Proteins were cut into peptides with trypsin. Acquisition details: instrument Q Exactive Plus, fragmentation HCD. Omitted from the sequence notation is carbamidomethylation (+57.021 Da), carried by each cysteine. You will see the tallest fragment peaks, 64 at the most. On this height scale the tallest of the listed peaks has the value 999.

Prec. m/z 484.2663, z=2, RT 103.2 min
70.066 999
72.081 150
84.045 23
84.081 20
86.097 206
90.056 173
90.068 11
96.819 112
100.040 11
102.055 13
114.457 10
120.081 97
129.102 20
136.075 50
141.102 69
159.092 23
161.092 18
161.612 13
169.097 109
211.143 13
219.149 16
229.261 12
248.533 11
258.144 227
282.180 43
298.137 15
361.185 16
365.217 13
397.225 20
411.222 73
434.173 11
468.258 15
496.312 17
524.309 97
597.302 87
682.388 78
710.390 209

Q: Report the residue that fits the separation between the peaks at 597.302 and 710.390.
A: For a gap of 113.088, the match is leucine or isoleucine (L/I), with residue mass 113.084.

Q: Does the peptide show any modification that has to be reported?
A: None to report.

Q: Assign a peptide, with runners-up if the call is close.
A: WPLAELPAA (firm)

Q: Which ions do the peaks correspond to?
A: 70.066 (P immonium), 258.144 (y3+), 710.390 (b6+), 86.097 (L/I immonium), 90.056 (y1+), 169.097 (internal-PA), 524.309 (internal-PLAEL), 597.302 (b5+), 682.388 (a6+), 411.222 (internal-PLAE), 141.102 (internal-PA-CO), 282.180 (internal-PLA), 84.045 (E-H2O immonium), 159.092 (W immonium), 397.225 (b3+), 161.092 (y2+), 468.258 (b4+), 211.143 (internal-PL), 102.055 (E immonium)